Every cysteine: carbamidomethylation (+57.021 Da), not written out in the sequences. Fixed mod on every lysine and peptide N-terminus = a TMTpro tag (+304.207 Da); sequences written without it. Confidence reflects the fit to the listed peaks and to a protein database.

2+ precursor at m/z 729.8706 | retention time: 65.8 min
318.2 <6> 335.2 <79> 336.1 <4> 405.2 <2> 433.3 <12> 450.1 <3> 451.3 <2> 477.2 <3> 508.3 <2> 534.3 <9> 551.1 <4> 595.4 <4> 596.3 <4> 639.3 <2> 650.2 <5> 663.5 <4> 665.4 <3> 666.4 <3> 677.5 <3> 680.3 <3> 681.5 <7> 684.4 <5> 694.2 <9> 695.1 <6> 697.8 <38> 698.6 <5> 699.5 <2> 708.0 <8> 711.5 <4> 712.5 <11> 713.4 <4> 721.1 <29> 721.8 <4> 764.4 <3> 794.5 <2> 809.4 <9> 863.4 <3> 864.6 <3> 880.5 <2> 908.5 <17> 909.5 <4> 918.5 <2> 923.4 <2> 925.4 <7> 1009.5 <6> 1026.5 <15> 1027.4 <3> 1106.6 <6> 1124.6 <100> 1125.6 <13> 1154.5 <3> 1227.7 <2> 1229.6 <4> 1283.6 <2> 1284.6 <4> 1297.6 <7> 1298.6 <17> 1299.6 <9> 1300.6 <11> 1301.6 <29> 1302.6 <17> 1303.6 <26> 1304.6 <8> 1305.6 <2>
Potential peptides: {"QTFQVTDCR": "secure, 99%"}
Mods: only the fixed ones; Formula: C55[13C]7H100N16[15N]2O20S; Theoretical neutral mass: 1457.7258 Da; Mass error: +0.6 ppm; Explained intensity: 54%; Cleavages seen: 8 of 8; Species: Homo sapiens; Observed mass: 1457.727 Da; Order not shown by the fragments: none
Annotated peaks:
318.2 <6> [y2-NH3] 335.2 <79> [y2] 336.1 <4> [n/a] 405.2 <2> [a1] 433.3 <12> [b1] 450.1 <3> [y3] 451.3 <2> [n/a] 477.2 <3> [n/a] 508.3 <2> [n/a] 534.3 <9> [b2] 551.1 <4> [n/a] 595.4 <4> [n/a] 596.3 <4> [n/a] 639.3 <2> [n/a] 650.2 <5> [y5] 663.5 <4> [b3-H2O] 665.4 <3> [n/a] 666.4 <3> [n/a] 677.5 <3> [n/a] 680.3 <3> [n/a] 681.5 <7> [b3] 684.4 <5> [n/a] 694.2 <9> [n/a] 695.1 <6> [n/a] 697.8 <38> [n/a] 698.6 <5> [n/a] 699.5 <2> [n/a] 708.0 <8> [n/a] 711.5 <4> [n/a] 712.5 <11> [n/a] 713.4 <4> [n/a] 721.1 <29> [p-H2O(2+)] 721.8 <4> [n/a] 764.4 <3> [n/a] 794.5 <2> [n/a] 809.4 <9> [b4] 863.4 <3> [n/a] 864.6 <3> [n/a] 880.5 <2> [n/a] 908.5 <17> [b5] 909.5 <4> [b5 M+1] 918.5 <2> [n/a] 923.4 <2> [n/a] 925.4 <7> [y7] 1009.5 <6> [b6] 1026.5 <15> [y8] 1027.4 <3> [y8 M+1] 1106.6 <6> [b7-H2O] 1124.6 <100> [b7] 1125.6 <13> [b7 M+1] 1154.5 <3> [n/a] 1227.7 <2> [n/a] 1229.6 <4> [n/a] 1283.6 <2> [n/a] 1284.6 <4> [b8] 1297.6 <7> [n/a] 1298.6 <17> [n/a] 1299.6 <9> [n/a] 1300.6 <11> [n/a] 1301.6 <29> [n/a] 1302.6 <17> [n/a] 1303.6 <26> [n/a] 1304.6 <8> [n/a] 1305.6 <2> [n/a]

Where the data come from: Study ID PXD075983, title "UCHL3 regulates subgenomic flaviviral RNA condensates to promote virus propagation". The sample under study is from Homo sapiens. Proteins were proteolysed with trypsin. Spectra were recorded on Q Exactive HF using CID fragmentation. Fragment m/z values are accurate only to about 0.5.